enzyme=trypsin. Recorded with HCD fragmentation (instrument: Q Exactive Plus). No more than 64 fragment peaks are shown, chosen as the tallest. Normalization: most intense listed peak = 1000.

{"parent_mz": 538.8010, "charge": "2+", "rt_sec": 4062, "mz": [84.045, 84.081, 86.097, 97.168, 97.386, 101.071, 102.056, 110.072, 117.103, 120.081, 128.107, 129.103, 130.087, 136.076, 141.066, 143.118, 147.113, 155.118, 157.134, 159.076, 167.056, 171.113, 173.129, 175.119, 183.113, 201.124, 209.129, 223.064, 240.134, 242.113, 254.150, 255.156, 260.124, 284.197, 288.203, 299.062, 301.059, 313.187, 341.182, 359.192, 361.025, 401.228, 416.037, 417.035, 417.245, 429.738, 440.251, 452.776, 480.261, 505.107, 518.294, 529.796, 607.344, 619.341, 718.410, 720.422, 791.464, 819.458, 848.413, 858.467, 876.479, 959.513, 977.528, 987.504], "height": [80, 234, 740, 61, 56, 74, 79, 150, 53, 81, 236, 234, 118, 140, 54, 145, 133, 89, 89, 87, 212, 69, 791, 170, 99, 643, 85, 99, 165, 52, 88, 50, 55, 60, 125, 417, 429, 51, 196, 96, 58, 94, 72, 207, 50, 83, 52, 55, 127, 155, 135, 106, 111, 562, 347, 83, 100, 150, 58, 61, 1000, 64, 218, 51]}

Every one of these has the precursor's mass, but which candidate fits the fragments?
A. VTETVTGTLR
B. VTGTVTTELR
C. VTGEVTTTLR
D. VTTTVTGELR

Candidate B: VTGTVTTELR. b and y ion matches: 5 for A, 11 for B, 6 for C and 6 for D.

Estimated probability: 0.99
Peak assignments: 175.119 = y1; 288.203 = y2; 417.245 = y3; 518.294 = y4; 619.341 = y5; 718.410 = y6; 819.458 = y7; 876.479 = y8; 977.528 = y9; 201.124 = b2; 359.192 = b4; 401.228 = y7-H2O^2; 858.467 = y8-H2O; 429.738 = y8-H2O^2; 959.513 = y9-H2O; 480.261 = y9-H2O^2; 183.113 = b2-H2O; 240.134 = b3-H2O; 341.182 = b4-H2O; 440.251 = b5-H2O; 173.129 = a2; 529.796 = precursor-H2O^2; 141.066 = int TG-H2O; 159.076 = int TG; 242.113 = int TGT-H2O; 260.124 = int TGT; 84.045 = imm(E-H2O); 86.097 = imm(L/I); 102.056 = imm(E)